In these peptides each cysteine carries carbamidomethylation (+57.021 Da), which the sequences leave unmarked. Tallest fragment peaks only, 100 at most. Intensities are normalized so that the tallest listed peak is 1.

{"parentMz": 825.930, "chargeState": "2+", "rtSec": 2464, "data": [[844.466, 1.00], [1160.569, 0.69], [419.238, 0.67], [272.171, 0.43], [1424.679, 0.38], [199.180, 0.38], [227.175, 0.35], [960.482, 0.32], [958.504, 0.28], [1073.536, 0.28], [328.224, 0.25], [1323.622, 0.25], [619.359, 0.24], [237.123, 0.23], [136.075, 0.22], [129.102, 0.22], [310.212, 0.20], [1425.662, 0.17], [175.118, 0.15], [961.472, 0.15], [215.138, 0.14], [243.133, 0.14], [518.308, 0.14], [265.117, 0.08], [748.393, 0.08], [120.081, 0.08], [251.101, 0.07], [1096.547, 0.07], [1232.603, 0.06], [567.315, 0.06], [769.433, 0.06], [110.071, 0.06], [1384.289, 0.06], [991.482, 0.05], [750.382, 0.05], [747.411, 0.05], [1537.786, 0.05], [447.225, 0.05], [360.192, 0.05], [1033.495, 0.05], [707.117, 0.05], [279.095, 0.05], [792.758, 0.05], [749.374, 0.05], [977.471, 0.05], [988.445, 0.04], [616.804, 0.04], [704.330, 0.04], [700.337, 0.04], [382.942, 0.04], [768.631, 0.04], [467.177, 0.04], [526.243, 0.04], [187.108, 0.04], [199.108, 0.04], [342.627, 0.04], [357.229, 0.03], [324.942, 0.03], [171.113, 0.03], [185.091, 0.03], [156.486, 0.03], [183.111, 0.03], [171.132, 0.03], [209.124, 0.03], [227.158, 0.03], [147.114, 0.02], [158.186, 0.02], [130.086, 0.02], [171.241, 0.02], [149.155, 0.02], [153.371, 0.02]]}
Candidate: LLTYSDNPQTVFPR, 0.99
Theoretical neutral mass: 1649.8413 Da | Bonds covered: 12 of 13 | From protein: StAR-related lipid transfer protein 7, mitochondrial (STARD7, Q9NQZ5) | Species: Homo sapiens
Ion assignments: 120.081 -> F immonium, 136.075 -> Y immonium, 175.118 -> y(1), 199.180 -> a(2), 215.138 -> internal LT, 227.175 -> b(2), 237.123 -> internal TY-CO, 251.101 -> internal YS, 265.117 -> internal TY, 272.171 -> y(2), 310.212 -> b(3)-H2O, 328.224 -> b(3), 419.238 -> y(3), 467.177 -> internal TYSD, 518.308 -> y(4), 619.359 -> y(5), 704.330 -> y(12)-NH3^2, 747.411 -> y(6), 844.466 -> y(7), 958.504 -> y(8), 1073.536 -> y(9), 1160.569 -> y(10), 1232.603 -> b(11), 1323.622 -> y(11), 1424.679 -> y(12)

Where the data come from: Organism: Homo sapiens. MS/MS fragmentation: HCD.